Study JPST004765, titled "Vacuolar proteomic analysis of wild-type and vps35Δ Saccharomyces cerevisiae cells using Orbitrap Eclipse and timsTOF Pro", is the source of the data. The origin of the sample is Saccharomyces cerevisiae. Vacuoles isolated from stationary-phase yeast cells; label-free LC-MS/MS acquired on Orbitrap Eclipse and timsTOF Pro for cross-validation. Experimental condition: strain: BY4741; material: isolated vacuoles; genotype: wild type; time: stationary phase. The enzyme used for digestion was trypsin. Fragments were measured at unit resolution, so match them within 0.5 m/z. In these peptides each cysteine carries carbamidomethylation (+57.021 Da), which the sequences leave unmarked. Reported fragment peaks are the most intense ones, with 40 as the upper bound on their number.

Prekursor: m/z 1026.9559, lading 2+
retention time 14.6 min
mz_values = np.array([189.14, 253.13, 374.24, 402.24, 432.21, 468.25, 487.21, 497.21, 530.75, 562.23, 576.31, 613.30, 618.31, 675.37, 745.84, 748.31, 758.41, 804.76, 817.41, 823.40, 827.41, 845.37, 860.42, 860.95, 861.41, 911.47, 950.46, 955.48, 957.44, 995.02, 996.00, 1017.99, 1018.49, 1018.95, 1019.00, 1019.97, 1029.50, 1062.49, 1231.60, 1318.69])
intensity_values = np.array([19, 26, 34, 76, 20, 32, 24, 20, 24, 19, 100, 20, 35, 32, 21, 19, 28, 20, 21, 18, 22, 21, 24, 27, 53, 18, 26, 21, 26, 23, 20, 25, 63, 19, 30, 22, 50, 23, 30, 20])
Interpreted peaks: 576.31: y5 | 402.24: b5 | 861.41: b9 | 618.31: b7 | 374.24: a5 | 675.37: y6 | 1231.60: b12 | 950.46: y8 | 957.44: b10-NH3 | 1017.99: precursor-H2O^2+ | 1062.49: y9-NH3 | 817.41: y14-H2O^2+ | 911.47: y16^2+
Assignment: GSSGLSENEIEQM(ox)VNDAEK (prob. 85%)
PTMs: oxidation on M13
Chemical formula: C81H133N23O37S
Calculated mass: 2051.8953 Da
Mass error: +0.9 ppm
Bonds covered: 8 of 18
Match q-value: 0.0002
From protein: Import motor subunit, mitochondrial (SSC1, P0CS90)
Protein positions: 526-544
Organism: Saccharomyces cerevisiae
Neutral mass: 2051.897 Da
Order not shown by the fragments: G1-S3, G4-L5, S6-E7, N8-E9, I10-E11, N15-K19